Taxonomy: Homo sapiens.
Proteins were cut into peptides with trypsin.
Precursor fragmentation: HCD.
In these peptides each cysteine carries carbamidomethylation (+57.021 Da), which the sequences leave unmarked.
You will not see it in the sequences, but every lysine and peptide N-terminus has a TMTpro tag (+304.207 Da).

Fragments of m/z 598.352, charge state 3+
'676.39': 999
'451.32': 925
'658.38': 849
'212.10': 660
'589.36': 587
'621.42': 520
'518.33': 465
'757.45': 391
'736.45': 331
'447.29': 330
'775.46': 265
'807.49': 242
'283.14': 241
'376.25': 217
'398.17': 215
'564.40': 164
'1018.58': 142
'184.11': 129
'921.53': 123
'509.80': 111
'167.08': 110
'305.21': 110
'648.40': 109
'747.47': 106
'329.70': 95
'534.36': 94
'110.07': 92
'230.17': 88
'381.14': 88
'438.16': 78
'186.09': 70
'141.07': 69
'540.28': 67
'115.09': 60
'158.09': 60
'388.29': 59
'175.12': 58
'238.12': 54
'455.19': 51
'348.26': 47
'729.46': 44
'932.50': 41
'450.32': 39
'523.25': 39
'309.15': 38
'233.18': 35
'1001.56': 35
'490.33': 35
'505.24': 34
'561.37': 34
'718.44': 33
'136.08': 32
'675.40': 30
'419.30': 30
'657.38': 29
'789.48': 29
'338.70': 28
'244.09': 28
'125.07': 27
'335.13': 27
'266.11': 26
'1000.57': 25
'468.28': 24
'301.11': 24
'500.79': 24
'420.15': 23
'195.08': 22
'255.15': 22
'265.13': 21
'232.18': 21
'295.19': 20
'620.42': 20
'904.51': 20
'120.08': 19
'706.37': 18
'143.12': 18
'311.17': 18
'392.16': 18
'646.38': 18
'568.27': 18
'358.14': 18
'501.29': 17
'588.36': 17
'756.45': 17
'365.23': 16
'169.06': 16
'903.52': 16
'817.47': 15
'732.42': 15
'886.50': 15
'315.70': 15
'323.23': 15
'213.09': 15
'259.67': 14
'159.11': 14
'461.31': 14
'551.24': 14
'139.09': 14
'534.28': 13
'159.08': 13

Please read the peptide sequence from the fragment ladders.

Given a precursor m/z of 598.352 and a charge of 3+, the neutral mass equals 1792.034 Da.

y ladder as read from the C-terminus, with water plus a proton (19.018) as the base:
y1 451.32: +432.30 = K(+304.21)
y2 564.40: +113.08 = L/I
y3 621.42: +57.02 = G
y4 736.45: +115.03 = D
y5 807.49: +71.04 = A
y6 921.53: +114.04 = N
y7 1018.58: +97.05 = P
Taking the last y ion from MH+ leaves 774.46 = residues left unassigned

Reading from the N-terminal end, the b series starts at a proton (1.007):
b1 376.25: +375.24 = A with the terminal +304.21
b2 447.29: +71.04 = A
b3 518.33: +71.04 = A
b4 589.36: +71.03 = A
b5 676.39: +87.03 = S
b6 775.46: +99.07 = V

Matched peptide: AAAASVPNADGLK. Calculated mass: 1792.034 Da. The steps do not tell L from I, so the letters chosen there are not shown by the ladders.

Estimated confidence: very strong, 99%
Fragment annotation: 141.07 internal AS-H2O | 158.09 internal NA-CO | 159.08 internal AS | 184.11 internal PN-CO | 186.09 internal NA | 212.10 internal PN | 244.09 internal ADG | 283.14 internal PNA | 301.11 internal NAD | 305.21 whole tag | 311.17 internal VPN | 348.26 a1 | 358.14 internal NADG | 376.25 b1 | 398.17 internal PNAD | 419.30 a2 | 447.29 b2 | 451.32 y1 | 455.19 internal PNADG | 490.33 a3 | 500.79 y7-H2O 2+ | 501.29 y7-NH3 2+ | 509.80 y7 2+ | 518.33 b3 | 561.37 a4 | 564.40 y2 | 568.27 internal PNADGL | 589.36 b4 | 621.42 y3 | 648.40 a5 | 658.38 b5-H2O | 676.39 b5 | 718.44 y4-H2O | 736.45 y4 | 747.47 a6 | 757.45 b6-H2O | 775.46 b6 | 789.48 y5-H2O | 807.49 y5 | 903.52 y6-H2O | 904.51 y6-NH3 | 921.53 y6 | 1000.57 y7-H2O | 1001.56 y7-NH3 | 1018.58 y7